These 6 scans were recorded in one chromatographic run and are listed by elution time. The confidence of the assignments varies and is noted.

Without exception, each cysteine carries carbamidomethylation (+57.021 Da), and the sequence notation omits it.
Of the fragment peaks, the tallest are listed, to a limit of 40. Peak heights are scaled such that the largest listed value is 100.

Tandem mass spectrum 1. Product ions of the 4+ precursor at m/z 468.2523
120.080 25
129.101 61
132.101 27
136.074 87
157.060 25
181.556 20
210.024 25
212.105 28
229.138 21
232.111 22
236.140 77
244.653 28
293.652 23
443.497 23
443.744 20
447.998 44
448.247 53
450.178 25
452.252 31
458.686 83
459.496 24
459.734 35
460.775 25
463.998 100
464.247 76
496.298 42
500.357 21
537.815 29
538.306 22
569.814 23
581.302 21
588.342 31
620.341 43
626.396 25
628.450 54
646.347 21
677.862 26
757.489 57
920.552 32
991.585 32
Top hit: KKCVDTM(+15.99)AYEKRVLI
Match confidence: 0.99
Mods: oxidation on M7 | Cleavages seen: 11 of 14 | Precursor neutral mass: 1868.980 Da
Fragment assignments: 132.101 -> y1; 500.357 -> y4; 628.450 -> y5; 757.489 -> y6; 920.552 -> y7; 460.775 -> y7++; 991.585 -> y8; 496.298 -> y8++; 569.814 -> y9++; 620.341 -> y10++; 677.862 -> y11++; 581.302 -> y14+++; 129.101 -> b2++; 537.815 -> y9-CH4SO++; 588.342 -> y10-CH4SO++; 452.252 -> p-CH4SO++++; 463.998 -> p-NH3++++; 136.074 -> imm(Y); 464.247 -> p-NH3++++ M+1

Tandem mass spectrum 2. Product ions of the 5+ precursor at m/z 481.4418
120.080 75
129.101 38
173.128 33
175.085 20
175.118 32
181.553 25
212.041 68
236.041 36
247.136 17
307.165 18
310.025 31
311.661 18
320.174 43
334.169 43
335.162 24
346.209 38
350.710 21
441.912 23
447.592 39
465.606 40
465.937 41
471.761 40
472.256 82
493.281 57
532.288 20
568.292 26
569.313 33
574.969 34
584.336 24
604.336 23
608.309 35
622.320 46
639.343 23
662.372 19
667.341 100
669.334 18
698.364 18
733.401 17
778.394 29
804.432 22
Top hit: KGMHGGVPGGKQFIENGSEFAQK
Match confidence: 0.60
Precursor neutral mass: 2402.173 Da
Fragment assignments: 346.209 -> y3; 493.281 -> y4; 622.320 -> y5; 311.661 -> y5++; 667.341 -> b7; 334.169 -> b7++; 129.101 -> y1-H2O; 639.343 -> a7; 120.080 -> imm(F)

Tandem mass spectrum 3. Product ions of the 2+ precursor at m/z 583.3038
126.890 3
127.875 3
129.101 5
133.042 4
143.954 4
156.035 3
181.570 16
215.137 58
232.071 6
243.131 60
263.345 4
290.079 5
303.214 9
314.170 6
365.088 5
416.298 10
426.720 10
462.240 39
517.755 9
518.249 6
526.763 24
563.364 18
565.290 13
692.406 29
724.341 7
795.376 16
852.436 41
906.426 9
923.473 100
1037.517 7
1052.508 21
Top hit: LEACEFLRK
Match confidence: 0.99
Mods: only the fixed ones | Cleavages seen: 7 of 8 | Precursor neutral mass: 1164.593 Da
Fragment assignments: 303.214 -> y2; 416.298 -> y3; 563.364 -> y4; 692.406 -> y5; 852.436 -> y6; 426.720 -> y6++; 923.473 -> y7; 462.240 -> y7++; 1052.508 -> y8; 526.763 -> y8++; 243.131 -> b2; 314.170 -> b3; 129.101 -> y1-H2O; 517.755 -> y8-H2O++; 518.249 -> y8-NH3++; 215.137 -> a2; 290.079 -> internal-CE; 133.042 -> imm(C(cam))

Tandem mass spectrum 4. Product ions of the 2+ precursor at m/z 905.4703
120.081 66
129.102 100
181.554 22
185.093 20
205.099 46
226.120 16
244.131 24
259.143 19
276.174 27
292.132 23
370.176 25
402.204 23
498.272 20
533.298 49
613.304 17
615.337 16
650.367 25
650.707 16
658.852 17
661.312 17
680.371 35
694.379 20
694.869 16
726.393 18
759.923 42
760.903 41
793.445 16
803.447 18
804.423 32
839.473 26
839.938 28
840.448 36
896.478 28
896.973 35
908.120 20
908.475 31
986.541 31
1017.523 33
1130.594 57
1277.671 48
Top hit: FGSPSGQKDLLFKDSAI
Match confidence: 0.90
Mods: none | Cleavages seen: 9 of 16 | Precursor neutral mass: 1808.926 Da
Fragment assignments: 533.298 -> y5; 680.371 -> y6; 793.445 -> y7; 759.923 -> y14++; 803.447 -> y15++; 205.099 -> b2; 292.132 -> b3; 661.312 -> b7; 1017.523 -> b10; 1130.594 -> b11; 1277.671 -> b12; 760.903 -> b14++; 804.423 -> b15++; 839.938 -> b16++; 694.379 -> b13-H2O++; 694.869 -> b13-NH3++; 896.478 -> p-H2O++; 896.973 -> p-NH3++; 185.093 -> internal-SP; 244.131 -> internal-KD; 276.174 -> internal-FK; 370.176 -> internal-PSGQ; 402.204 -> internal-KDSA; 498.272 -> internal-PSGQK; 613.304 -> internal-PSGQKD; 120.081 -> imm(F)

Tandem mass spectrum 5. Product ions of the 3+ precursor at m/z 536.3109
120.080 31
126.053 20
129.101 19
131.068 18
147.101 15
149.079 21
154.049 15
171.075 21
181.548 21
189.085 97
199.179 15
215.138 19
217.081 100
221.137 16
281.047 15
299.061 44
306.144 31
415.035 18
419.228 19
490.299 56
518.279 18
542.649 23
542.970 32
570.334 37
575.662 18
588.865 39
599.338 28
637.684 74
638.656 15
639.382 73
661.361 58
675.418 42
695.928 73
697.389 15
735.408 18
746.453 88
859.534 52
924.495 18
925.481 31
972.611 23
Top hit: SEITGFLLAGKPVFK
Match confidence: 0.99
Mods: none | Cleavages seen: 8 of 14 | Precursor neutral mass: 1605.911 Da
Fragment assignments: 490.299 -> y4; 675.418 -> y6; 746.453 -> y7; 859.534 -> y8; 972.611 -> y9; 588.865 -> y11++; 639.382 -> y12++; 695.928 -> y13++; 217.081 -> b2; 129.101 -> y1-H2O; 189.085 -> a2; 215.138 -> internal-IT; 306.144 -> internal-TGF; 419.228 -> internal-ITGF; 120.080 -> imm(F)

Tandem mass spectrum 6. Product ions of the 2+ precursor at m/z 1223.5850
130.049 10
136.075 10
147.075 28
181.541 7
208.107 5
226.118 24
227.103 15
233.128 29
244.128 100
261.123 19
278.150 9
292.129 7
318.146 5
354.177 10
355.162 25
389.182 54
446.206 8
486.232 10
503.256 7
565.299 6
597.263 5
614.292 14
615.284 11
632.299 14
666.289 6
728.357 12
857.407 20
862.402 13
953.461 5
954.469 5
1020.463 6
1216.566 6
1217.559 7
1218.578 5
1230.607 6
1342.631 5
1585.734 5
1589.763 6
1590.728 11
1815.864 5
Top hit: GYGPYQPVPEQPLYPQPYQPQ
Match confidence: 0.90
Mods: none | Cleavages seen: 8 of 20 | Precursor neutral mass: 2445.155 Da
Fragment assignments: 147.075 -> y1; 244.128 -> y2; 632.299 -> y5; 857.407 -> y7; 1020.463 -> y8; 1230.607 -> y10; 666.289 -> b6; 862.402 -> b8; 1216.566 -> b11; 1589.763 -> b14; 130.049 -> y1-NH3; 226.118 -> y2-H2O; 227.103 -> y2-NH3; 354.177 -> y3-H2O; 355.162 -> y3-NH3; 615.284 -> y5-NH3; 233.128 -> internal-PY-CO; 261.123 -> internal-PY; 292.129 -> internal-YQ; 389.182 -> internal-PYQ; 486.232 -> internal-PYQP; 614.292 -> internal-PQPYQ; 728.357 -> internal-PEQPLY; 136.075 -> imm(Y); 1217.559 -> b11 M+1

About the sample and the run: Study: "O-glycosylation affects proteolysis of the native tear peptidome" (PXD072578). The sample originates from Homo sapiens. Sample details: material: tear fluid; extract: endogenous peptides (10 kDa filtrate). The analysis was done without digesting the sample with a protease. Instrument: Orbitrap Eclipse (fragmentation by HCD).